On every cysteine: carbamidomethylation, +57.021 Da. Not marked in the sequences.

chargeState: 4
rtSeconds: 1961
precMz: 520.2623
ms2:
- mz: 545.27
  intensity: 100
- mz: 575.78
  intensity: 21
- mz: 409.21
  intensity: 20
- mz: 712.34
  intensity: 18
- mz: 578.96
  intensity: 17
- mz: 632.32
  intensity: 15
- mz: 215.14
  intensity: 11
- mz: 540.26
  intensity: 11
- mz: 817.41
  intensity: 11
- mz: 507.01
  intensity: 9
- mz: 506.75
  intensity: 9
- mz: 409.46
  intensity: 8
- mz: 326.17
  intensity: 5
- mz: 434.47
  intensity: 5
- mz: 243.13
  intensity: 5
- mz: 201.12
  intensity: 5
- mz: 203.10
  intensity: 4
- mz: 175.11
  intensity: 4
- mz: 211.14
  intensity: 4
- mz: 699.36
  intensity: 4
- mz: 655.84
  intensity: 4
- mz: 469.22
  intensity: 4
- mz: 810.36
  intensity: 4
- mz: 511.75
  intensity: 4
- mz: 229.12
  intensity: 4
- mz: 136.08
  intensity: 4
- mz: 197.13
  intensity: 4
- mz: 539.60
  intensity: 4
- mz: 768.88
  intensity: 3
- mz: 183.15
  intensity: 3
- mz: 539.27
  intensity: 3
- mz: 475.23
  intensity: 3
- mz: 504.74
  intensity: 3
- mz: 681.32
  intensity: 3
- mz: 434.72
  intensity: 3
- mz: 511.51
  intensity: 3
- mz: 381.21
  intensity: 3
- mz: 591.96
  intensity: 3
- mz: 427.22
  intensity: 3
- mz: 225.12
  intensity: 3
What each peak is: 469.22 -> y8++, 504.74 -> y9++ +A, 540.26 -> y10++ +A, 575.78 -> y11++ +A, 632.32 -> y12++ +I, 712.34 -> y13++ +C, 475.23 -> y13+++, 768.88 -> y14++ +L, 817.41 -> y15++ +P, 545.27 -> y15+++, 578.96 -> y16+++ +T, 434.47 -> y16++++, 243.13 -> b2 +EL, 225.12 -> b2-H2O, 326.17 -> b3-H2O, 427.22 -> b4-H2O, 215.14 -> a2, 175.11 -> int. TT-CO, 183.15 -> int. PL-CO, 203.10 -> int. TT, 211.14 -> int. PL, 434.72 -> y16++++ iso1
Putative peptide: ELTTPLCIAAAHGHTACVR (0.99)
Theoretical neutral mass: 2077.0197 Da; Precursor error: +0.2 ppm; Explained intensity: 73%; Bond coverage: 10 of 18; Neutral mass: 2077.020 Da; Residues the ladder does not order: E1-L2, H12-R19

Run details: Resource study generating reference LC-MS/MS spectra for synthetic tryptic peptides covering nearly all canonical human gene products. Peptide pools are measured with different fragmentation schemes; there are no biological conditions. Conditions of this sample: run type: standard. MS/MS fragmentation: HCD. The peptides are synthetic standards.